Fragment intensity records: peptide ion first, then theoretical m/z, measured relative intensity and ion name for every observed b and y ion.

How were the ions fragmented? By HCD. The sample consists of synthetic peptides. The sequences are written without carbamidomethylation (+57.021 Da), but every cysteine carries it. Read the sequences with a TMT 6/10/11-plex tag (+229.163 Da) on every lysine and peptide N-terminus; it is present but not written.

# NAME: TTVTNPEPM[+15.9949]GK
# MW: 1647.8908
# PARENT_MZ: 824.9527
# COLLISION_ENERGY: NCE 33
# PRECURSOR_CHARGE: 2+
331.22 / 273 [b1]
376.28 / 91 [y1]
432.27 / 364 [b2]
433.30 / 182 [y2]
531.33 / 545 [b3]
632.38 / 455 [b4]
677.39 / 636 [y4]
746.42 / 1000 [b5]
903.48 / 545 [y6]
972.52 / 545 [b7]
1017.52 / 91 [y7]
1118.57 / 182 [y8]

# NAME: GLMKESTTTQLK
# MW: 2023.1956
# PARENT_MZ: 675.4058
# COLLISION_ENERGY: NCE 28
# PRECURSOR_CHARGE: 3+
287.19 / 150 [b1]
376.28 / 1000 [y1]
400.28 / 190 [b2]
444.79 / 250 [b4^2]
489.36 / 560 [y2]
509.31 / 860 [b5^2]
531.32 / 110 [b3]
552.83 / 550 [b6^2]
603.35 / 690 [b7^2]
617.42 / 390 [y3]
653.88 / 910 [b8^2]
704.40 / 510 [b9^2]
718.47 / 360 [y4]
747.45 / 150 [y9^2]
768.43 / 620 [b10^2]
819.51 / 200 [y5]
824.97 / 420 [b11^2]
869.51 / 80 [y11^2]
920.56 / 90 [y6]
1007.59 / 180 [y7]

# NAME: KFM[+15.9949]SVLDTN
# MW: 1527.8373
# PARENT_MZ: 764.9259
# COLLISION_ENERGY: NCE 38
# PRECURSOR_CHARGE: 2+
133.06 / 565 [y1]
234.11 / 478 [y2]
349.14 / 43 [y3]
484.79 / 870 [b4^2]
534.32 / 696 [b5^2]
587.43 / 478 [b1]
590.86 / 304 [b6^2]
648.38 / 1000 [b7^2]
698.90 / 43 [b8^2]
734.50 / 174 [b2]
968.56 / 87 [b4]
1067.63 / 43 [b5]

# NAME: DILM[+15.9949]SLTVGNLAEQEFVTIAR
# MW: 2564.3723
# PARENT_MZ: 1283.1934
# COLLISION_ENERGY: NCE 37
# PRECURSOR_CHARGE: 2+
175.12 / 260 [y1]
246.16 / 80 [y2]
345.20 / 1000 [b1]
359.24 / 30 [y3]
458.28 / 800 [b2]
460.29 / 150 [y4]
559.36 / 60 [y5]
571.37 / 590 [b3]
706.42 / 170 [y6]
718.40 / 130 [b4]
805.43 / 110 [b5]
835.47 / 70 [y7]
918.52 / 80 [b6]
963.53 / 230 [y8]
1019.56 / 80 [b7]
1092.57 / 70 [y9]
1118.63 / 50 [b8]
1163.61 / 160 [y10]
1276.69 / 100 [y11]
1390.73 / 110 [y12]
1447.75 / 500 [y13]
1546.82 / 220 [y14]
1647.87 / 260 [y15]
1760.95 / 80 [y16]
1847.99 / 130 [y17]

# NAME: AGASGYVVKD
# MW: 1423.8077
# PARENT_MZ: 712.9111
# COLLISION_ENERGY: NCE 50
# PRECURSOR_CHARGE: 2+
301.21 / 830 [b1]
358.23 / 920 [b2]
429.27 / 600 [b3]
491.30 / 300 [y2]
516.30 / 520 [b4]
573.32 / 1000 [b5]
590.37 / 160 [y3]
689.44 / 60 [y4]
736.38 / 650 [b6]
835.45 / 170 [b7]
909.52 / 10 [y6]
934.52 / 30 [b8]

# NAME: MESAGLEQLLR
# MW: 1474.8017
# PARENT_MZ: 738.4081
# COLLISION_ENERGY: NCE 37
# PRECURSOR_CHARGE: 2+
175.12 / 1000 [y1]
288.20 / 190 [y2]
361.21 / 340 [b1]
401.29 / 90 [y3]
490.25 / 380 [b2]
529.35 / 460 [y4]
577.29 / 180 [b3]
648.32 / 220 [b4]
705.34 / 620 [b5]
771.47 / 70 [y6]
818.43 / 630 [b6]
828.49 / 170 [y7]
899.53 / 240 [y8]
947.47 / 610 [b7]
986.56 / 450 [y9]
1075.53 / 650 [b8]
1115.61 / 470 [y10]
1188.61 / 220 [b9]
1301.70 / 280 [b10]

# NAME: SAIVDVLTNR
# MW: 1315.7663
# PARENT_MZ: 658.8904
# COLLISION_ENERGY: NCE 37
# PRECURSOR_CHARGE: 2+
175.12 / 290 [y1]
289.16 / 50 [y2]
317.20 / 190 [b1]
388.24 / 240 [b2]
390.21 / 50 [y3]
501.32 / 300 [b3]
503.29 / 60 [y4]
600.39 / 150 [b4]
602.36 / 840 [y5]
715.42 / 1000 [b5]
717.39 / 100 [y6]
814.49 / 360 [b6]
816.46 / 150 [y7]
927.57 / 150 [b7]
929.54 / 110 [y8]
1000.58 / 150 [y9]
1028.62 / 40 [b8]

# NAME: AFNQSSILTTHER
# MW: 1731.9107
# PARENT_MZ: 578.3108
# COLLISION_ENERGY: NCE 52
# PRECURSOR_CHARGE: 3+
175.12 / 300 [y1]
301.21 / 1000 [b1]
304.16 / 100 [y2]
441.22 / 80 [y3]
448.28 / 570 [b2]
542.27 / 60 [y4]
562.32 / 340 [b3]
643.32 / 80 [y5]
690.38 / 100 [b4]
756.40 / 50 [y6]
777.41 / 40 [b5]
864.44 / 10 [b6]

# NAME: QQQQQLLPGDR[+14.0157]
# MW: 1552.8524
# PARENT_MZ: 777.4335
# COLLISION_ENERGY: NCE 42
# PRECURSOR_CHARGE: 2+
189.13 / 1000 [y1]
304.16 / 30 [y2]
358.23 / 520 [b1]
361.18 / 30 [y3]
458.24 / 350 [y4]
486.29 / 260 [b2]
571.32 / 70 [y5]
614.35 / 170 [b3]
684.40 / 40 [y6]
742.40 / 150 [b4]
812.46 / 30 [y7]
870.46 / 200 [b5]
940.52 / 30 [y8]
983.55 / 90 [b6]
1068.58 / 20 [y9]
1096.63 / 30 [b7]
1196.64 / 20 [y10]

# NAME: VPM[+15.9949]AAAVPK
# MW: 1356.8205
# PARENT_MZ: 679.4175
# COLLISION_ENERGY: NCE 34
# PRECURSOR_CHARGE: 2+
329.24 / 1000 [b1]
376.28 / 60 [y1]
426.29 / 10 [b2]
473.33 / 970 [y2]
515.30 / 160 [y8^2]
572.40 / 130 [y3]
643.43 / 100 [y4]
714.47 / 60 [y5]
715.40 / 20 [b5]
785.51 / 60 [y6]
786.44 / 40 [b6]
885.51 / 70 [b7]
1029.60 / 130 [y8]

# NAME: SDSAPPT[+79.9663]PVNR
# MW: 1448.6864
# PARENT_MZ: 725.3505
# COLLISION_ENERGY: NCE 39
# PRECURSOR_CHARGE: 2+
175.12 / 280 [y1]
289.16 / 100 [y2]
317.20 / 90 [b1]
432.23 / 490 [b2]
485.28 / 1000 [y4]
519.26 / 410 [b3]
590.30 / 980 [b4]
687.35 / 180 [b5]